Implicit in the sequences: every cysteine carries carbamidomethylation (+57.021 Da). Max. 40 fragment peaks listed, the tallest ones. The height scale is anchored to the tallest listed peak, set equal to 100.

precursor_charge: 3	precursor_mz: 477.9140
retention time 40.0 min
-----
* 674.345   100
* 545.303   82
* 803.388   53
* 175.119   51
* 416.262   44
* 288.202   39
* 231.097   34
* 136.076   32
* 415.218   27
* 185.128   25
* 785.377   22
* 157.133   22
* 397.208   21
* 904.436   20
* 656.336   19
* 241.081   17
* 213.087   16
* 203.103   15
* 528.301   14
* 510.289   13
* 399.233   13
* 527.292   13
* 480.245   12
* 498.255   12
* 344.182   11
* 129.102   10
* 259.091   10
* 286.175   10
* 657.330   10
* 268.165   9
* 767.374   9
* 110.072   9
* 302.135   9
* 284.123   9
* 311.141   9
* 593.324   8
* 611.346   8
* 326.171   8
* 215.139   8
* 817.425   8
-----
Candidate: LATQ[+0.9840]LTEEEQIR (very high)
Calculated monoisotopic mass: 1430.7253 Da; Protein match: RING finger protein 11 (RNF11, Q9Y3C5); Location: 58-69; Residues whose order the peaks leave open: L1-A2
Interpreted peaks: 157.133 -> a2, 175.119 -> y1, 185.128 -> b2, 203.103 -> TQ[+0.9840]-CO internal, 213.087 -> TQ[+0.9840]-H2O internal, 215.139 -> LT internal, 231.097 -> TQ[+0.9840] internal, 241.081 -> EE-H2O internal, 259.091 -> EE internal, 268.165 -> b3-H2O, 284.123 -> ATQ[+0.9840]-H2O internal, 286.175 -> b3, 288.202 -> y2, 302.135 -> ATQ[+0.9840] internal, 326.171 -> TQ[+0.9840]L-H2O internal, 344.182 -> TQ[+0.9840]L internal, 397.208 -> b4-H2O, 399.233 -> y3-NH3, 415.218 -> b4, 416.262 -> y3, 510.289 -> b5-H2O, 527.292 -> y4-H2O, 528.301 -> b5, 545.303 -> y4, 656.336 -> y5-H2O, 674.345 -> y5, 785.377 -> y6-H2O, 803.388 -> y6, 904.436 -> y7

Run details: The sample was taken from Homo sapiens. For digestion, trypsin was used. Dissociation method: HCD.